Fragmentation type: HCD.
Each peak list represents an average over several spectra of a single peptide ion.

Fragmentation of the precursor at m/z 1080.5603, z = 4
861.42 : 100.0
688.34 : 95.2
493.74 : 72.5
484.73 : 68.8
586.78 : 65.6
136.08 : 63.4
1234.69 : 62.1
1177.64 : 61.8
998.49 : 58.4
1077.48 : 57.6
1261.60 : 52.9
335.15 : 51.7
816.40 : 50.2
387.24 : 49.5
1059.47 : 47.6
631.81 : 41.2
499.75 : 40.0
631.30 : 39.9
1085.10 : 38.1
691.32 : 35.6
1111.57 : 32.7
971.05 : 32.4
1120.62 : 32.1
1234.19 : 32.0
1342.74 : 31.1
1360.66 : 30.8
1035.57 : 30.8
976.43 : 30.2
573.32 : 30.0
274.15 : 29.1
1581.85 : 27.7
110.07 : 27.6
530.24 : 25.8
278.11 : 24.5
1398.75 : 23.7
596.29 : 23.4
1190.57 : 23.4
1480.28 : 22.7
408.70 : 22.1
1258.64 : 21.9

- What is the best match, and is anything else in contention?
  (itraq4)-EIWDQC(cam)TIAVYNNTLNAVESK(itraq4)PLLFLHGILNEC(cam)R (almost certain)

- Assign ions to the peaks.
  861.42,y7
688.34,b4
136.08,imm(Y)
1234.69,y20^2+ isotope
1177.64,y19^2+
998.49,y8
1077.48,b7
1261.60,b9
335.15,y2
816.40,b5
387.24,b2
1059.47,b7-18
499.75,y8^2+
1085.10,y17^2+
691.32,y5
1111.57,y9
971.05,y15^2+
1120.62,y18^2+
1234.19,y20^2+
1360.66,b10
1035.57,y16^2+
976.43,b6
573.32,b3
274.15,b1
1581.85,y13
110.07,imm(H)
278.11,internal YN
1398.75,y23^2+
1190.57,b8
1480.28,y24^2+
1258.64,y10

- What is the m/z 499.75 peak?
  Identity of m/z 499.75: y8^2+ - the last 8 residues (HGILNECR), charge 2+.

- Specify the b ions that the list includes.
  b1, b2, b3, b4, b5, b6, b7, b8, b9 and b10.

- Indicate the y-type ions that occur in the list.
  y2, y5, y7, y8, y9, y10, y13, y15, y16, y17, y18, y19, y20, y23 and y24.